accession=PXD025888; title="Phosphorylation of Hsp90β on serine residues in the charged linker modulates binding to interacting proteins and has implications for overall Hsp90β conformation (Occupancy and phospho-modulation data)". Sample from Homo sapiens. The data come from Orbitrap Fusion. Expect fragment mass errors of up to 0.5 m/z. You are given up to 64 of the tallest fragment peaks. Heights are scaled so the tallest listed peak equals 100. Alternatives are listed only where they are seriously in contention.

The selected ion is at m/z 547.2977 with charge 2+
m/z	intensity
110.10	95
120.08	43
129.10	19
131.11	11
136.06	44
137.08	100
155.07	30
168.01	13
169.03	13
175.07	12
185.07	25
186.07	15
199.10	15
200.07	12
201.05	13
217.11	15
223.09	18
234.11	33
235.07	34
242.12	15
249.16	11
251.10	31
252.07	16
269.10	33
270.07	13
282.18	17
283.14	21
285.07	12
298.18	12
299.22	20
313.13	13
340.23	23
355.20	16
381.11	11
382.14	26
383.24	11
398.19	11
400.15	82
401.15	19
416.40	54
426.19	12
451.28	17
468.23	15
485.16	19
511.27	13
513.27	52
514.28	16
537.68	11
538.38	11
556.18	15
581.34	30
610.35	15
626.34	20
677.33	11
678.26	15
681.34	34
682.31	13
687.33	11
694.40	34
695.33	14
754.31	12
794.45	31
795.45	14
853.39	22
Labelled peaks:
137.08	y1-18
110.10	imm H
400.15	b3
416.40	y7^2
513.27	b4
120.08	imm F
235.07	a2
694.40	y6
269.10	y2
251.10	y2-18
155.07	y1
581.34	y5
382.14	b3-18
340.23	y3
626.34	b5
401.15	b3 iso1
451.28	y4-17
514.28	b4 iso1
468.23	y4
695.33	y6 iso1
754.31	b6
538.38	precursor-18^2
Sequence: DFHLIQANK[Label:13C(6)15N(2)]
Confidence: near certain
Modified residues: a heavy SILAC label on K9 | Chemical formula: C43[13C]6H76N12[15N]2O14 | Theoretical neutral mass: 1092.5807 Da | Error: +0.1 ppm | Explained intensity: 53% | Cleavages seen: 7 of 8 | Organism: Homo sapiens | Neutral mass: 1092.581 Da | Stretches of unproven order: D1-F2